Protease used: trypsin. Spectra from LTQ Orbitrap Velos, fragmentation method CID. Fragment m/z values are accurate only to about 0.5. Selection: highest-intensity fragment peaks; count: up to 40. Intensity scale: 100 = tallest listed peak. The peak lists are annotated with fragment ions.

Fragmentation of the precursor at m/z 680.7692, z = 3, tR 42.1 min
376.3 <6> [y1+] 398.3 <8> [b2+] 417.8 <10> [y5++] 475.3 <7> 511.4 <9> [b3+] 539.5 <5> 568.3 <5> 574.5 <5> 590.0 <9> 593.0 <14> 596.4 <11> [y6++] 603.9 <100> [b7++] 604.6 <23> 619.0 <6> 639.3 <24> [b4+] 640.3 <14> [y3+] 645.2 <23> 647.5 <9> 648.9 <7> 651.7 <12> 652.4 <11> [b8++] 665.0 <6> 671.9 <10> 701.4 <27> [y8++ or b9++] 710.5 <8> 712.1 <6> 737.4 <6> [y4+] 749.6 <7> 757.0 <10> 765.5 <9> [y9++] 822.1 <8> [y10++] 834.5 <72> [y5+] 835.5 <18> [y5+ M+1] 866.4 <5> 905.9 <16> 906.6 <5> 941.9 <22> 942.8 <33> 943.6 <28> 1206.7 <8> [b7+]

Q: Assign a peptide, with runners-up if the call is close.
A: [TMT6plex]-PAIQPLK[TMT6plex]PPTYK[TMT6plex] (99%)

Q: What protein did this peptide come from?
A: Small ribosomal subunit protein mS22 (Mrps22, Q9CXW2), residues 92 to 103.

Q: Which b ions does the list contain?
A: b2, b3, b4, b7 and b8.

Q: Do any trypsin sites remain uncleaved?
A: The peptide contains none.